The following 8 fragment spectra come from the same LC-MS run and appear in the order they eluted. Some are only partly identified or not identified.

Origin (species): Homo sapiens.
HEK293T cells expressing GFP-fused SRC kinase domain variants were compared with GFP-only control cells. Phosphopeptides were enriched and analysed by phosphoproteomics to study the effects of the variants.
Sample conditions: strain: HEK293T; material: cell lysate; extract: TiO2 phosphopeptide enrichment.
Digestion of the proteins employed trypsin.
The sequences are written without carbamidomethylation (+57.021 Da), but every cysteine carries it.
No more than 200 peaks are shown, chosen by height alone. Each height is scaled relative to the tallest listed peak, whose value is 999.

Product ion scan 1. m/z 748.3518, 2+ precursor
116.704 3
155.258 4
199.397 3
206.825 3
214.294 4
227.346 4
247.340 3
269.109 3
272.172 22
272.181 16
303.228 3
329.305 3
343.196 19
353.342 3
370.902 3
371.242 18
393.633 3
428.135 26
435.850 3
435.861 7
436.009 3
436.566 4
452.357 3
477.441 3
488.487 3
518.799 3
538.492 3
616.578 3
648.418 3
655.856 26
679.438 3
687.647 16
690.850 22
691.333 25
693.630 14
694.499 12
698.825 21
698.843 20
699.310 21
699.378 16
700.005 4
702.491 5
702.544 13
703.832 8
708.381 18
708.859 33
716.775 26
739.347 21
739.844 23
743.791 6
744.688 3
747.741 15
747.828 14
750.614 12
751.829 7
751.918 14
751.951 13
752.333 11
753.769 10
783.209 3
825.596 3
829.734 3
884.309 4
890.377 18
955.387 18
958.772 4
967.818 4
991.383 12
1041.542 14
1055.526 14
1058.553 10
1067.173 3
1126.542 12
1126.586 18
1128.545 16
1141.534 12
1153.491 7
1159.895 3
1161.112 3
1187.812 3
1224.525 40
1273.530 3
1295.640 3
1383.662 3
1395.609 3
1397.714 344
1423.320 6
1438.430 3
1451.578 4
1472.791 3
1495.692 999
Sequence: DKVEENSVRS(+79.97)PR
ID confidence: 45%
Runners-up: DKVEENS(+79.97)VRSPR (15%); other (40%)
Annotated peaks, assuming the first: 1495.692 -> precursor; 1224.525 -> b10; 739.844 -> precursor-NH3^2; 272.172 -> y2; 739.347 -> precursor-H2O^2; 343.196 -> b3; 1055.526 -> y9-H3PO4; 1126.542 -> b10-H3PO4; 1153.491 -> y9

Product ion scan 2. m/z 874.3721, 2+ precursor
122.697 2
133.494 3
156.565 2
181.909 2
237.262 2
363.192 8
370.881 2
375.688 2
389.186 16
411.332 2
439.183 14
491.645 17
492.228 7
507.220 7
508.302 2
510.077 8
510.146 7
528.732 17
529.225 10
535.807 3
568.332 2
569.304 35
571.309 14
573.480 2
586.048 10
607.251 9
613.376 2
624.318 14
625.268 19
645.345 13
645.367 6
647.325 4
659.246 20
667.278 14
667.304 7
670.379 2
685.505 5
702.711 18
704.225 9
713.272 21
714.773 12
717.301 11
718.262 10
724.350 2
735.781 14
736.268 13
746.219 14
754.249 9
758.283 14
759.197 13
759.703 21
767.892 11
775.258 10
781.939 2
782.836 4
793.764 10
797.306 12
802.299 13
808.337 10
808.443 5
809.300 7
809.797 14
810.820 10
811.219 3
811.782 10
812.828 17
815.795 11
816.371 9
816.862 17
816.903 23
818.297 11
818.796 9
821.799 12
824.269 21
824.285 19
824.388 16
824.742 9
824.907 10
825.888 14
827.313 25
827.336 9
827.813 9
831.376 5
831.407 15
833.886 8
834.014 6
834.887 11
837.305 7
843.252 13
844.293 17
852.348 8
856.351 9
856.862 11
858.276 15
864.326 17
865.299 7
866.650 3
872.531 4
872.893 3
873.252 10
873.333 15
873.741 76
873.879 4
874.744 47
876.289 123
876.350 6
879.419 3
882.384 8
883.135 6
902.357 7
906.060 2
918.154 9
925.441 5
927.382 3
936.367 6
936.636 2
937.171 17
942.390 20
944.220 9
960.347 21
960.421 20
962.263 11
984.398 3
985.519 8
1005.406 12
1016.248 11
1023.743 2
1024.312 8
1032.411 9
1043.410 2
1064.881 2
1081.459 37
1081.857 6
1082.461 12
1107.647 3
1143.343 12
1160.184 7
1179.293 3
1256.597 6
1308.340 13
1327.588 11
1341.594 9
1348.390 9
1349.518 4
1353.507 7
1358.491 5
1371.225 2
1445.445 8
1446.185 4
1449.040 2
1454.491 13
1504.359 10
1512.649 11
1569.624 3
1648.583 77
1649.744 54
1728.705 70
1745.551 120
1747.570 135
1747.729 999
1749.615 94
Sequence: LREST(+79.97)PGDS(+79.97)PSTVNK
ID confidence: 35%
Runners-up: LRES(+79.97)TPGDS(+79.97)PSTVNK (20%); other (45%)
Annotated peaks, assuming the first: 1747.729 -> precursor; 1081.459 -> y10; 569.304 -> b5-H3PO4; 667.278 -> b5; 735.781 -> b13-NH3^2; 809.797 -> y14-NH3^2 M+1; 645.345 -> y6; 1082.461 -> y10 M+1; 1005.406 -> b9-H3PO4; 809.300 -> y14-NH3^2; 936.367 -> b8; 1349.518 -> y12; 984.398 -> y9; 927.382 -> y8

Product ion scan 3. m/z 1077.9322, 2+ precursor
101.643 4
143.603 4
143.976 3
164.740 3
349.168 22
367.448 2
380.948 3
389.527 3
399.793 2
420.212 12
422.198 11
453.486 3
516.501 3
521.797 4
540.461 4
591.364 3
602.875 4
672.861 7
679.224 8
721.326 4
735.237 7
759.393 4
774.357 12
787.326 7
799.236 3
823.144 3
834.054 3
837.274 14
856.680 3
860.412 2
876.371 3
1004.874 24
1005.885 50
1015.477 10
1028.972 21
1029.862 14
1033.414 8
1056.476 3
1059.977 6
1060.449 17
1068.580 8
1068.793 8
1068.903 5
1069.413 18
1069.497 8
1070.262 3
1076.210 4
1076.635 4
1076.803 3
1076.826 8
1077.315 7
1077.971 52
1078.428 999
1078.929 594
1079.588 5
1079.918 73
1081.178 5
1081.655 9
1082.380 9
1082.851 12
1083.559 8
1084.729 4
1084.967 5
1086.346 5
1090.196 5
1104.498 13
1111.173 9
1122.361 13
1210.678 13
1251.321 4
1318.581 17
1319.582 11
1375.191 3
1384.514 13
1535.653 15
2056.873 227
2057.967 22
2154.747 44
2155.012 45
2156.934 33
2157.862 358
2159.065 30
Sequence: (-17.03)-QRGS(+79.97)ETDTDSEIHESASDK
ID confidence: 70%
Runners-up: (-17.03)-QRGSET(+79.97)DTDSEIHESASDK (20%)
Protein's organism: Homo sapiens
Annotated peaks, assuming the first: 1004.874 -> b18^2; 349.168 -> y3; 1069.413 -> precursor-NH3^2; 1318.581 -> y12; 837.274 -> b7; 1122.361 -> b10-H2O; 420.212 -> y4; 1319.582 -> y12 M+1; 1015.477 -> y9; 1068.903 -> precursor-H2O^2

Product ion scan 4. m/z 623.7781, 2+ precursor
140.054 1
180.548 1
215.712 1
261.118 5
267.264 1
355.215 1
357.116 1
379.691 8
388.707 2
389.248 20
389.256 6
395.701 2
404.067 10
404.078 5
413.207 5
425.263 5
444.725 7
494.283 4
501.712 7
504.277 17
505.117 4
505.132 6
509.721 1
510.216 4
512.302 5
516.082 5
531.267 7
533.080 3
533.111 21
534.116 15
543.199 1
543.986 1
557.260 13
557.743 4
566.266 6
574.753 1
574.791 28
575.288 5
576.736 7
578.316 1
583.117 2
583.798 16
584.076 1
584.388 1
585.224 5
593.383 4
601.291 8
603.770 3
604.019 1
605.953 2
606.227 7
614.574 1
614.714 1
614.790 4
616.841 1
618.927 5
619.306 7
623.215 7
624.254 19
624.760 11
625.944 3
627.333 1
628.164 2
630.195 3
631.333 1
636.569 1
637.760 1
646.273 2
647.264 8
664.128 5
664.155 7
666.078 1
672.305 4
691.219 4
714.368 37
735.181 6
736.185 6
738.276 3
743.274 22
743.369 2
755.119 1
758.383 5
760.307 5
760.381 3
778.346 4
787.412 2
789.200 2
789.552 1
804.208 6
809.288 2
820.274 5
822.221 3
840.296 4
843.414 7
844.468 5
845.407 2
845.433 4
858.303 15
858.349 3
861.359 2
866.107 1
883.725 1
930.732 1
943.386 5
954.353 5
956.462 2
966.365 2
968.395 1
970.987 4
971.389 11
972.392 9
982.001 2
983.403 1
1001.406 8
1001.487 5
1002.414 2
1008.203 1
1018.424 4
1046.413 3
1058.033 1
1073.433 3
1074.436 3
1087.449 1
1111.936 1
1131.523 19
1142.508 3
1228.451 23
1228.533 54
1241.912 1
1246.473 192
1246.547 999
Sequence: DIY(+79.97)RDDITR
ID confidence: 90%
Modifications: phosphorylation on Y3
Error: +2.1 ppm
Cleavages seen: 6 of 8
Protein's organism: Homo sapiens
Annotated peaks: 1246.547 -> precursor; 574.791 -> precursor-H3PO4^2; 743.274 -> b5; 389.248 -> y3; 1131.523 -> y8; 504.277 -> y4; 858.303 -> b6; 557.260 -> y8-H2O^2; 971.389 -> b7; 972.392 -> b7 M+1; 1001.406 -> y7-NH3; 601.291 -> y5-H2O; 379.691 -> y6-NH3^2; 619.306 -> y5; 566.266 -> y8^2; 758.383 -> y6-NH3; 575.288 -> precursor-H3PO4^2 M+1; 943.386 -> a7; 954.353 -> b7-NH3; 557.743 -> y8-NH3^2; 1018.424 -> y7; 840.296 -> b6-H2O; 1002.414 -> y7-NH3 M+1; 509.721 -> y7^2

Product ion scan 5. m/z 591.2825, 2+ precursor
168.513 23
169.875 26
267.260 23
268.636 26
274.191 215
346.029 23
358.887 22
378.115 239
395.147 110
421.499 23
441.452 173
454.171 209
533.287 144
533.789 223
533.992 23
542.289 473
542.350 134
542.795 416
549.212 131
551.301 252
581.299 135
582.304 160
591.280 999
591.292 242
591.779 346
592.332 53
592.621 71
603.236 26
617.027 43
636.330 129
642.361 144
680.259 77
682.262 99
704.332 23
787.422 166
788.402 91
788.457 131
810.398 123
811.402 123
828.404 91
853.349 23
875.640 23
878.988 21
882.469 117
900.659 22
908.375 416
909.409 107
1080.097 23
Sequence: RAS(+79.97)PGMIDVR
ID confidence: 90%
Modifications: phosphorylation on S3
Error: +6.8 ppm
Cleavages seen: 4 of 9
Protein's organism: Homo sapiens
Annotated peaks: 591.280 -> precursor^2; 542.289 -> precursor-H3PO4^2; 542.795 -> precursor-H3PO4^2 M+1; 908.375 -> b8; 591.779 -> precursor^2 M+1; 378.115 -> b3-NH3; 274.191 -> y2; 787.422 -> y7; 549.212 -> b5; 810.398 -> b8-H3PO4; 811.402 -> b8-H3PO4 M+1; 395.147 -> b3; 680.259 -> b6

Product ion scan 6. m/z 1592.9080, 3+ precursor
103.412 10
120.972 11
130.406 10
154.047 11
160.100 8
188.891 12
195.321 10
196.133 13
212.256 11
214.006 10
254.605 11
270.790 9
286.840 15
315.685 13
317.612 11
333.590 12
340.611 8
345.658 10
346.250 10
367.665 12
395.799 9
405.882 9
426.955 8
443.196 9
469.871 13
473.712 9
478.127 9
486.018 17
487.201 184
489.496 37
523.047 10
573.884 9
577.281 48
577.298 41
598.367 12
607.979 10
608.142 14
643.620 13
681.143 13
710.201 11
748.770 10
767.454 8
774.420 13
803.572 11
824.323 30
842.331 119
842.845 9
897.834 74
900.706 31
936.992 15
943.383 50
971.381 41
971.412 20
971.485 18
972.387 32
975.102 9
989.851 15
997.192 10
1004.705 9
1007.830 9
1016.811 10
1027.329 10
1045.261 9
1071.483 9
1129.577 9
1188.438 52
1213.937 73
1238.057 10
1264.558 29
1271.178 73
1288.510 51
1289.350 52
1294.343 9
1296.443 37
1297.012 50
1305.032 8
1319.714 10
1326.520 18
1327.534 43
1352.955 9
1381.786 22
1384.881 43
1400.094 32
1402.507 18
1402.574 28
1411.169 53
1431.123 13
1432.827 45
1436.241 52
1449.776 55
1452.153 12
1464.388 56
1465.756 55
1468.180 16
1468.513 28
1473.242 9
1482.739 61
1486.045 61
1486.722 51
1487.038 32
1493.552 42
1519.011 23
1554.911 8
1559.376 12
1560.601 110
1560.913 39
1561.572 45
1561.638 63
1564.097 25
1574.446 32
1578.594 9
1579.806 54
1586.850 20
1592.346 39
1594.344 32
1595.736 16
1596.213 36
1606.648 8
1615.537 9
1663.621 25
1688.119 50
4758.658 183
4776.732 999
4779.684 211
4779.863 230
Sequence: VEEEPEEEPEET(+79.97)AEDTTEDTEQDEDEEMDVGT(+79.97)DEEEETAK
ID confidence: 15%
Runners-up: VEEEPEEEPEETAEDT(+79.97)TEDTEQDEDEEMDVGT(+79.97)DEEEETAK (15%); VEEEPEEEPEETAEDTT(+79.97)EDTEQDEDEEMDVGT(+79.97)DEEEETAK (10%); VEEEPEEEPEETAEDTTEDT(+79.97)EQDEDEEMDVGT(+79.97)DEEEETAK (10%); other (50%)
Annotated peaks, assuming the first: 487.201 -> b4; 842.331 -> b7; 1188.438 -> y10; 943.383 -> a8; 577.281 -> y5; 971.381 -> b8; 972.387 -> b8 M+1; 824.323 -> b7-H2O; 1326.520 -> b11; 1402.507 -> y12; 160.100 -> y3^2

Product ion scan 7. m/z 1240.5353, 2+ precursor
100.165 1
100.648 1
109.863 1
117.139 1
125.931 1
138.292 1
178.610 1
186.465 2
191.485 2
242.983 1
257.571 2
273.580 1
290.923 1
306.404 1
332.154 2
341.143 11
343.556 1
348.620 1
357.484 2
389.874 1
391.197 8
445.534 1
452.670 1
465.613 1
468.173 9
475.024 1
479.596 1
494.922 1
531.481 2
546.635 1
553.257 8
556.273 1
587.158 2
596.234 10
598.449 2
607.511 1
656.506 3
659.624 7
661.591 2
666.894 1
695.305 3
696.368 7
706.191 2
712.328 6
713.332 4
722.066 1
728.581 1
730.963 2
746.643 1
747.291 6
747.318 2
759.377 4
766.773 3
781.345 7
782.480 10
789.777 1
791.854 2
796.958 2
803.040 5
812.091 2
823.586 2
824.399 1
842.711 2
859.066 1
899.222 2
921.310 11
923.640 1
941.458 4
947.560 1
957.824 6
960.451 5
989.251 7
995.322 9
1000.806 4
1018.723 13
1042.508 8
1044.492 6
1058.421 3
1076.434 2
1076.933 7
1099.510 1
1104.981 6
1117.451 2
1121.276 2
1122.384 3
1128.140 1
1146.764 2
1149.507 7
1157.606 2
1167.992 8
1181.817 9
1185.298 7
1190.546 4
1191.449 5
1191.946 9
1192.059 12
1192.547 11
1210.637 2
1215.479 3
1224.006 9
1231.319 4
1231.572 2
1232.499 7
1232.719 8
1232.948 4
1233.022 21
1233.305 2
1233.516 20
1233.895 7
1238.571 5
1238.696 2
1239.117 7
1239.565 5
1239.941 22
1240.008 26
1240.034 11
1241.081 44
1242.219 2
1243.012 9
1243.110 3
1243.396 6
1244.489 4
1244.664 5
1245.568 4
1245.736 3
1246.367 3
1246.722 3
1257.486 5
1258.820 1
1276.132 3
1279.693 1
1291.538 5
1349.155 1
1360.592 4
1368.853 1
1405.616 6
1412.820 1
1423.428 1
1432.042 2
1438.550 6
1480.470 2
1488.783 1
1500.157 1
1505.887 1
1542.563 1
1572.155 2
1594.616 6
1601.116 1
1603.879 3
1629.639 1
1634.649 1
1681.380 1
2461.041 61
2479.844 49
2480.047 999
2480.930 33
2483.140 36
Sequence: QGSPDQVS(+79.97)PVSEM(+15.99)TSTSLYQDK
ID confidence: 15%
Runners-up: QGSPDQVSPVSEM(+15.99)TSTS(+79.97)LYQDK (10%); QGSPDQVSPVSEM(+15.99)TS(+79.97)TSLYQDK (10%); QGS(+79.97)PDQVSPVSEM(+15.99)TSTSLYQDK (5%); other (60%)
Annotated peaks, assuming the first: 2480.047 -> precursor; 596.234 -> b6-NH3; 468.173 -> b5-NH3; 1167.992 -> y21-NH3^2; 553.257 -> y4; 1042.508 -> y9; 781.345 -> b8-H3PO4; 1405.616 -> y12; 1438.550 -> b13; 712.328 -> b7; 1291.538 -> b12; 713.332 -> b7 M+1; 941.458 -> y8; 695.305 -> b7-NH3; 1058.421 -> b10-NH3

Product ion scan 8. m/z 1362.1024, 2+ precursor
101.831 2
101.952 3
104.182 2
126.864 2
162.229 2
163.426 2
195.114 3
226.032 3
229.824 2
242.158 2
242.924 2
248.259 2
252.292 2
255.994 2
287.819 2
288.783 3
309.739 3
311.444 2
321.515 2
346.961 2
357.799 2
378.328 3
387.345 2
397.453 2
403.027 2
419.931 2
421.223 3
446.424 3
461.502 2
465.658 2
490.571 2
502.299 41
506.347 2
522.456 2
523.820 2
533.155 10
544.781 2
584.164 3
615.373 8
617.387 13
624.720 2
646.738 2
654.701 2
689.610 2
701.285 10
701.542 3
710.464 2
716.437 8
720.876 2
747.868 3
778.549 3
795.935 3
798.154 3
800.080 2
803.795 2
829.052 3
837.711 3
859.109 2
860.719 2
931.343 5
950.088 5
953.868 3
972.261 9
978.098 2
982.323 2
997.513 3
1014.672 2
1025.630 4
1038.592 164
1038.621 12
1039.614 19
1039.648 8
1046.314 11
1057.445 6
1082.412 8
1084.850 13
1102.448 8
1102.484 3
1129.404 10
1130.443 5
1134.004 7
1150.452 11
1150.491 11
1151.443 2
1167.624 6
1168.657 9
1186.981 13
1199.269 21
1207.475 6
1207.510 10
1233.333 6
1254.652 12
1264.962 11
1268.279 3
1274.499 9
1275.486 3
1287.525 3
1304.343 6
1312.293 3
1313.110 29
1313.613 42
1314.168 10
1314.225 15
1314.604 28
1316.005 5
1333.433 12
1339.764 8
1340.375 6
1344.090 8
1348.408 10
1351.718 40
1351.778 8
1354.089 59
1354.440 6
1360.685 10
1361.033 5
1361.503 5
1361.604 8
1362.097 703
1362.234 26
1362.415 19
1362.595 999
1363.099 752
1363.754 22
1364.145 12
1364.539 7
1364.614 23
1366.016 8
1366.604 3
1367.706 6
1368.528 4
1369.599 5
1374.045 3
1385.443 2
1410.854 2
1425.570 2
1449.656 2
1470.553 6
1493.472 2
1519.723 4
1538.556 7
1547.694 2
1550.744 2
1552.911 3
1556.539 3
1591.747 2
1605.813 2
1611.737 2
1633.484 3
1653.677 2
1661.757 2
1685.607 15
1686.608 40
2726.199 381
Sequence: VDENENCSSLGS(+79.97)PSEPPQTLDLVR
ID confidence: 65%
Runners-up: VDENENCSS(+79.97)LGSPSEPPQTLDLVR (15%); VDENENCS(+79.97)SLGSPSEPPQTLDLVR (10%)
Protein's organism: Homo sapiens
Annotated peaks, assuming the first: 1362.595 -> precursor^2 M+1; 1363.099 -> precursor^2 M+2; 1362.097 -> precursor^2; 1038.592 -> y9; 1313.613 -> precursor-H3PO4^2 M+1; 502.299 -> y4; 1351.718 -> y12; 1313.110 -> precursor-H3PO4^2; 1685.607 -> b15; 1254.652 -> y11; 701.285 -> b6; 1274.499 -> b12-H3PO4; 716.437 -> y6; 615.373 -> y5; 1538.556 -> b14-H2O; 1354.440 -> b12-H2O; 1167.624 -> y10; 1130.443 -> b10-H2O; 795.935 -> y15-H3PO4^2; 1556.539 -> b14